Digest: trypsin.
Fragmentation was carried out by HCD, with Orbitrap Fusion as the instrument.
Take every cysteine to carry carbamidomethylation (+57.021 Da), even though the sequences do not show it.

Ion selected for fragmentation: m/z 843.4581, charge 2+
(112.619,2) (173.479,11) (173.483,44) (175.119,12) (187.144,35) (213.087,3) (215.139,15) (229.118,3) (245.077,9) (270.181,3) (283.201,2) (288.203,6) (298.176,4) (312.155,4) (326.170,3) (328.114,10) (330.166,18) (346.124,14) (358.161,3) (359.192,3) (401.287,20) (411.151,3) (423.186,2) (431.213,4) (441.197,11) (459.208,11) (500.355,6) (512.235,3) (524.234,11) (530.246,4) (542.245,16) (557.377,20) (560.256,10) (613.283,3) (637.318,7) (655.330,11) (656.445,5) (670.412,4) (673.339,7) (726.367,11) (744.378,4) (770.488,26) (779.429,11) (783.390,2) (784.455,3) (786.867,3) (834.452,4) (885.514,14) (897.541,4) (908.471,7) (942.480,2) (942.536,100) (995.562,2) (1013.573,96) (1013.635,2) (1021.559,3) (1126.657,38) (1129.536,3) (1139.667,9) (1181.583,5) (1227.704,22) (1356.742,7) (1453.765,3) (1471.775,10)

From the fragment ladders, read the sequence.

Converting the precursor at m/z 843.4581 (2+) to neutral mass gives 1684.902 Da.

y series | from C-terminus | start H2O + H+ (19.018):
y1 175.119: +156.101 = R
y2 288.203: +113.084 = L/I
y3 401.287: +113.084 = L/I
y4 500.355: +99.068 = V
y5 557.377: +57.022 = G
y6 656.445: +99.068 = V
y7 770.488: +114.043 = N
y8 885.514: +115.026 = D
y9 942.536: +57.022 = G
y10 1013.573: +71.037 = A
y11 1126.657: +113.084 = L/I
y12 1227.704: +101.047 = T
y13 1356.742: +129.038 = E
y14 1471.775: +115.033 = D
From the end of the y ladder to the whole peptide (MH+): 214.13 = a gap (could be L/I + T, in either order)

Stepping through the b ions from the N-terminus, beginning from a proton (1.007):
b2 215.139: +214.132 = a gap (could be L/I + T, in either order)
b3 330.166: +115.027 = D
b4 459.208: +129.042 = E
b5 560.256: +101.048 = T
b6 673.339: +113.083 = L/I
b7 744.378: +71.039 = A
b(n) 1129.536: +385.158 = a gap, left open

What the steps support is <gap 214.132>DETLAGDNVGVLLR; they leave the rest open. L stands for leucine or isoleucine, which have the same mass.

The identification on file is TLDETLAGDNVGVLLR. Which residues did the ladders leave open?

The gap of 214.132 is TL, calculated 214.132.
The whole peptide comes to 1684.900 Da, against 1684.902 measured.

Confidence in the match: very high, 99%
Interpreted peaks:
ion	m/z
y1	175.119
a2	187.144
b2	215.139
internal-LD	229.118
internal-DE	245.077
internal-GVL	270.181
y2	288.203
b3-H2O	312.155
internal-DET-H2O	328.114
b3	330.166
internal-DET	346.124
internal-LDE	358.161
y3	401.287
a4	431.213
b4-H2O	441.197
b4	459.208
y4	500.355
b5-H2O	542.245
y5	557.377
b5	560.256
b6-H2O	655.330
y6	656.445
b6	673.339
b7-H2O	726.367
b7	744.378
y7	770.488
b8-H2O	783.390
parent-H2O^2	834.452
y8	885.514
y9	942.536
y10-H2O	995.562
y10	1013.573
y11	1126.657
b11	1129.536
y12	1227.704
y13	1356.742
y14-H2O	1453.765
y14	1471.775